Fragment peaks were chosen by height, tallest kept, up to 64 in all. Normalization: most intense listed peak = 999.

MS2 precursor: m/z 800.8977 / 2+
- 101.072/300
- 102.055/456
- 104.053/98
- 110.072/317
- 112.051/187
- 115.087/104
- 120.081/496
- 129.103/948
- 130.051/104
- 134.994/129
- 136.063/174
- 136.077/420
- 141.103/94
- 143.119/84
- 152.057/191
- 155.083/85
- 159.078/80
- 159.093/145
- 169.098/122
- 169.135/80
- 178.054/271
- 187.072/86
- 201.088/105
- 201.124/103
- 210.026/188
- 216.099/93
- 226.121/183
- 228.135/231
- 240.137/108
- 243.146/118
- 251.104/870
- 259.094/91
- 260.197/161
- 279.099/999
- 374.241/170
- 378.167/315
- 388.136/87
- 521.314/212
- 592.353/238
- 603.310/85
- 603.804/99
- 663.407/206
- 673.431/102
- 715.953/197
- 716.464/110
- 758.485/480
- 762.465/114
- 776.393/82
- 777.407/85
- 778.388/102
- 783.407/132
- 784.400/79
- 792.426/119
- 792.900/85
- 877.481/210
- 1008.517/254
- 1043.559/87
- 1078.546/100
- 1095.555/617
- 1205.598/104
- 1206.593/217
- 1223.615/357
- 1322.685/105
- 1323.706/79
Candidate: DYVQSMDVAAFNKI, firm, 99%
PTMs: none | Chemical formula: C71H109N17O23S | Theoretical neutral mass: 1599.7603 Da | Precursor error: +12.8 ppm | Matched intensity: 50% | Bonds covered: 9 of 13 | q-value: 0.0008 | Organism: Homo sapiens | Neutral mass: 1599.781 Da | Residues the ladder does not order: D1-Y2, D7-A9, K13-I14
Annotation:
b2: 279.099
a2: 251.104
y10: 1095.555
imm(F): 120.081
imm(Y): 136.077
y11: 1223.615
b3: 378.167
imm(Q): 101.072
y9: 1008.517
y5: 592.353
VQ internal: 228.135
y11-NH3: 1206.593
y4: 521.314
y8: 877.481
y3: 374.241
y2: 260.197
NK internal: 243.146
y12: 1322.685
y11-H2O: 1205.598
imm(M): 104.053
QS internal: 216.099
y11-H2O++: 603.310

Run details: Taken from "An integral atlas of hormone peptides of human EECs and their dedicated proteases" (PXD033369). The sample analysed here came from Homo sapiens. Recorded for this sample: genotype: PCSK1 knockout. Proteolysis: trypsin. Mass spectrometer used: Orbitrap Exploris 480.